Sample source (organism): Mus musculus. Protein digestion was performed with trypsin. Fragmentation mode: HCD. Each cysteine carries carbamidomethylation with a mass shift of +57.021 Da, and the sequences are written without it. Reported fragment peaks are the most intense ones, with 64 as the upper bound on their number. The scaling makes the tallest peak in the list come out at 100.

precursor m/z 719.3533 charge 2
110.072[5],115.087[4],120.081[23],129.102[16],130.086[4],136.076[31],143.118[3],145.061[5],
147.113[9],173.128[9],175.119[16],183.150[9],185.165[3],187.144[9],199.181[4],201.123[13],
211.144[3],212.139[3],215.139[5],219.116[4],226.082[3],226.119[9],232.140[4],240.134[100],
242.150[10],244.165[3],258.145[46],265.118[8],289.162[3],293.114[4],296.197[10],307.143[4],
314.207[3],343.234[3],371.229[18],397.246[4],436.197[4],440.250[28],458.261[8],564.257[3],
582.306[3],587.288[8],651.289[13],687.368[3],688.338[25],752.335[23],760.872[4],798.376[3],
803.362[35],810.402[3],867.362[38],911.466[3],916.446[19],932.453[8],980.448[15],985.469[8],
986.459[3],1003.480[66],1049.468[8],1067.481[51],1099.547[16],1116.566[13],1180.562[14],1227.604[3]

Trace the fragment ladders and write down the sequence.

The neutral mass calculated from the precursor m/z 719.3533 and charge 2+ is 1436.692 Da.

With water plus a proton (19.018) as the starting point, the y ladder from the C-terminus reads:
y1 175.119: +156.101 = R
y2 289.162: +114.043 = N
y3 436.197: +147.035 = M(+15.99)
y4 564.257: +128.060 = Q
y5 651.289: +87.032 = S
y6 752.335: +101.046 = T
y7 867.362: +115.027 = D
y8 980.448: +113.086 = L/I
y9 1067.481: +87.033 = S
y10 1180.562: +113.081 = L/I
Taking the last y ion from MH+ leaves 257.14 = a gap consistent with E + K, or R + T

b ions, from the N-terminus, starting at a proton (1.007):
b? 145.061: +144.054 = a gap consistent with G + S
b? 258.145: +113.084 = L/I
b? 371.229: +113.084 = L/I
b? 458.261: +87.032 = S

So far the sequence reads <144.054>LLSLDTSQM[+15.9949]NR, with masses in place of the unread parts. I and L are not distinguished.

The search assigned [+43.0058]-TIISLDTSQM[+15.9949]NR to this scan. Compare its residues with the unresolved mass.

144.054: [+43.0058]-T, 144.053 by calculation
The whole peptide comes to 1436.693 Da, against 1436.692 measured.

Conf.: 0.90
Marked peaks: 240.134 is b2-H2O | 1003.480 is y9-CH4SO | 1067.481 is y9 | 258.145 is b2 | 867.362 is y7 | 803.362 is y7-CH4SO | 440.250 is b4-H2O | 688.338 is y6-CH4SO | 752.335 is y6 | 916.446 is y8-CH4SO | 371.229 is b3 | 175.119 is y1 | 980.448 is y8 | 1180.562 is y10 | 1116.566 is y10-CH4SO | 201.123 is internal IS | 651.289 is y5 | 296.197 is internal IIS-H2O | 173.128 is internal IS-CO | 1049.468 is y9-H2O | 458.261 is b4 | 587.288 is y5-CH4SO | 145.061 is b1 | 436.197 is y3 | 564.257 is y4 | 314.207 is internal IIS | 343.234 is a3 | 289.162 is y2